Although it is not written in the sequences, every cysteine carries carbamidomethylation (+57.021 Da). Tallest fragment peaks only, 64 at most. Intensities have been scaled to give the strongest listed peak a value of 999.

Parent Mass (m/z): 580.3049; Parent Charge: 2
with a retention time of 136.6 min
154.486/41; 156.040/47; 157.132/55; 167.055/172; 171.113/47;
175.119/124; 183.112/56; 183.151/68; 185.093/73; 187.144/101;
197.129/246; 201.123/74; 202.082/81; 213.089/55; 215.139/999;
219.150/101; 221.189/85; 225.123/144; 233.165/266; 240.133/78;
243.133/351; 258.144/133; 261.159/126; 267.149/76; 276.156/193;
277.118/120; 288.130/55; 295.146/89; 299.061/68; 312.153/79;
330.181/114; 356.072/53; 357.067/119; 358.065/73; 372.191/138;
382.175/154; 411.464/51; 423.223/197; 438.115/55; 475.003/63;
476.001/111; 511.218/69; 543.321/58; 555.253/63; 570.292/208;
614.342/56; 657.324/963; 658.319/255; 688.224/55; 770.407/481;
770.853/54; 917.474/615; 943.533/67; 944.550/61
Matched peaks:
  276.156 y2 +EK
  423.223 y3 +F
  570.292 y4 +F
  657.324 y5 +S
  770.407 y6 +L
  917.474 y7 +F
  243.133 b2 +EL
  258.144 y2-H2O
  225.123 b2-H2O
  372.191 b3-H2O
  215.139 a2
  183.112 internal-LS-H2O
  201.123 internal-LS
  233.165 internal-LF-CO
  261.159 internal-LF
  267.149 internal-FF-CO
  277.118 internal-FE
  295.146 internal-FF
  382.175 internal-SFF
  511.218 internal-SFFE
Candidate sequences:
1. ELFLSFFEK (near certain, 99%)
Modified residues: none
Elemental formula: C58H82N10O15
Precursor error: -0.7 ppm
Share of listed intensity explained: 65%
Bond coverage: 6 of 8

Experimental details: The sample material stems from Aquifex aeolicus. Protease used: trypsin. Instrument and fragmentation method: Q Exactive, HCD.